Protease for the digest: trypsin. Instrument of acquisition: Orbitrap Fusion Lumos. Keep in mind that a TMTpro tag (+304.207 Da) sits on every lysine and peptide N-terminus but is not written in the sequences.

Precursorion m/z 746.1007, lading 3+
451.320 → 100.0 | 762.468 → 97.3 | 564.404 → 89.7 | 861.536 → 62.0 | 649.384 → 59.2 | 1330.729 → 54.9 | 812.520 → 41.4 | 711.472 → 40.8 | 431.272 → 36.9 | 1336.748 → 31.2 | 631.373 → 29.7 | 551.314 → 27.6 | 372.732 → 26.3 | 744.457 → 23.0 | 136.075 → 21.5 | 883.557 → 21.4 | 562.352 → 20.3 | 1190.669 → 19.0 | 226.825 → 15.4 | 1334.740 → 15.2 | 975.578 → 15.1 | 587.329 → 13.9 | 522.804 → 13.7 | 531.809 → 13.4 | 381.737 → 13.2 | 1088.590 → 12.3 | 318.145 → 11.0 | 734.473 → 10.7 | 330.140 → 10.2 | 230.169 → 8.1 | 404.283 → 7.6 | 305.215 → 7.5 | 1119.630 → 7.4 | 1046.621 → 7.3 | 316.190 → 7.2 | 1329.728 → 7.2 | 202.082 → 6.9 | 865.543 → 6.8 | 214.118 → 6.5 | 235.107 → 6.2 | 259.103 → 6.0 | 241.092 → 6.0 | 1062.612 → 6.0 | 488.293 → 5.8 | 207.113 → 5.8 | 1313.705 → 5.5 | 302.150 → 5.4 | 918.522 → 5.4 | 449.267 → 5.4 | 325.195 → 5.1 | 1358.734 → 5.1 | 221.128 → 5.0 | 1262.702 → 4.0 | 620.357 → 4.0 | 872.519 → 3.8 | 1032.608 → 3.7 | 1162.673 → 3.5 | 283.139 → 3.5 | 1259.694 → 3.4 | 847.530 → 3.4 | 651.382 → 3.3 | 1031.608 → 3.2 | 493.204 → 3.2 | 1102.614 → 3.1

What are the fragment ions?
y1 at 451.320, y2 at 564.404, y3 at 711.472, y4 at 812.520, y5 at 883.557, y6 at 1046.621, b2 at 449.267, b3 at 562.352, b4 at 649.384, b5 at 762.468, b6 at 861.536, b7 at 975.578, b8 at 1062.612, b9 at 1119.630, b10 at 1190.669, y5-H2O at 865.543, y10-NH3 at 1358.734, b4-H2O at 631.373, b5-H2O at 744.457, b9-NH3 at 1102.614, a5 at 734.473, a10 at 1162.673, NS internal at 202.082, AY-CO internal at 207.113, VN internal at 214.118, AY internal at 235.107, NSG-H2O internal at 241.092, NSG internal at 259.103, NSGA internal at 330.140, immonium Y at 136.075, cleaved tag at 305.215

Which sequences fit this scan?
{"GSLSIVNSGAYATFLK": "99%"}

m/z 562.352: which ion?
m/z 562.352 represents b3, namely the first 3 residues (GSL), charge 1+.